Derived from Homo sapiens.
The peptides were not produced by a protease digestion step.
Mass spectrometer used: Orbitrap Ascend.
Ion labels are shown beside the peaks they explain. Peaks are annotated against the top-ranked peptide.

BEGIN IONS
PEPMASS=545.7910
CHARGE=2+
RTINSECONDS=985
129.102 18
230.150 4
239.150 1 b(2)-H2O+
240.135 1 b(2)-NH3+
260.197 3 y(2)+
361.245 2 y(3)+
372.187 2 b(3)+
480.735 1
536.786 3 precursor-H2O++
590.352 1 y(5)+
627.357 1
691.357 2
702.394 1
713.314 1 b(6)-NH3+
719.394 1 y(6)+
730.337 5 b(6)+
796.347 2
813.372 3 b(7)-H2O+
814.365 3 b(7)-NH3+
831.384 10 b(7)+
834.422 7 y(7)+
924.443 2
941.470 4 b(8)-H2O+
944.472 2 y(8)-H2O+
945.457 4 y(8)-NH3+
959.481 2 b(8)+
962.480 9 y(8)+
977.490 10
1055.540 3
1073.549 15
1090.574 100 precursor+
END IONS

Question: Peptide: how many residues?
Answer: Peptide length = 9 residues.

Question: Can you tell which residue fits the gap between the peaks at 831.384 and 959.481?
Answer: The observed gap, 128.097, agrees with the residue mass of lysine (K), 128.095.

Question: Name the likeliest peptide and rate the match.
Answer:
- KQDETQTKI: 0.99

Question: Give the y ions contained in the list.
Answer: y2, y3, y5, y6, y7 and y8.

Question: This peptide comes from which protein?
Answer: Catenin alpha-1 (CTNNA1, P35221), residues 874 to 882.

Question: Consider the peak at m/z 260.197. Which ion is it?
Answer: Assignment for m/z 260.197: y(2)+, i.e. the last 2 residues (KI), charge 1+.

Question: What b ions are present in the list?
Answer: b3, b6, b7 and b8.